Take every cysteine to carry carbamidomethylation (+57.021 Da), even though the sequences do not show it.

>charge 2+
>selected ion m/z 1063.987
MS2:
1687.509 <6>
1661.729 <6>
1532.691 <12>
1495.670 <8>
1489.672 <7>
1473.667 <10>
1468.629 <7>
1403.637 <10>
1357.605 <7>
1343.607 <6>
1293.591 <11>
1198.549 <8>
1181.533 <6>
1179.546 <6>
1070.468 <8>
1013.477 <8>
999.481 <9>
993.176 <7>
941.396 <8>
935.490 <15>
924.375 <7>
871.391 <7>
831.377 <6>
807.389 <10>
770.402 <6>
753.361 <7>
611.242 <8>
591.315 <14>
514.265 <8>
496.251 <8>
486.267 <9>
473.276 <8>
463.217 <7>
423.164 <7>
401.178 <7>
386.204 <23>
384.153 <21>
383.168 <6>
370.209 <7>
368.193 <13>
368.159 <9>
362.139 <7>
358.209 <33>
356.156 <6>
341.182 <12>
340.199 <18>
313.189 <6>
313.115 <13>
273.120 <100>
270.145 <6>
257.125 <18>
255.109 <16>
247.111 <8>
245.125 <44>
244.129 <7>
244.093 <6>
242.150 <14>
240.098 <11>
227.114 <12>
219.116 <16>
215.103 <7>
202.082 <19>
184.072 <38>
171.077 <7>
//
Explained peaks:
871.391	y7
999.481	y8
1357.605	y11
202.082	b3
273.120	b4
386.204	b5
514.265	b6
1013.477	b10
1343.607	b13
463.217	y4-CH4SO
591.315	y5-CH4SO
807.389	y7-CH4SO
935.490	y8-CH4SO
1179.546	y10-CH4SO
1293.591	y11-CH4SO
1468.629	y12-NH3
184.072	b3-H2O
255.109	b4-H2O
368.193	b5-H2O
496.251	b6-H2O
753.361	b8-NH3
245.125	a4
358.209	a5
486.267	a6
242.150	GAI internal
313.189	AIQ internal
362.139	M[+15.9949]VD internal
370.209	IQQ internal
473.276	KSEK internal
Top hit: GSGAIQQQNEDKSEKM[+15.9949]VDF
Probability correct: 99%
Molecular formula: C87H139N25O35S; Calculated monoisotopic mass: 2125.9586 Da; Explained intensity: 59%; Bond coverage: 9 of 18; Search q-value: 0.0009; Taxon: Caenorhabditis elegans

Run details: Sample organism: Caenorhabditis elegans. Sample conditions: strain: syp-4::ha(ie29); gfp::cosa-1(meIs8); genotype: HA-tagged SYP-4, GFP-tagged COSA-1; material: meiotic nuclei from germline; time: young adult (48 hours after L1); medium: peptone-enriched nematode growth medium with E. coli OP50; treatment: bait: anti-HA antibody (SYP-4::HA); extract: anti-HA immunoprecipitation, in-gel digestion. Enzyme used for proteolysis: chymotrypsin.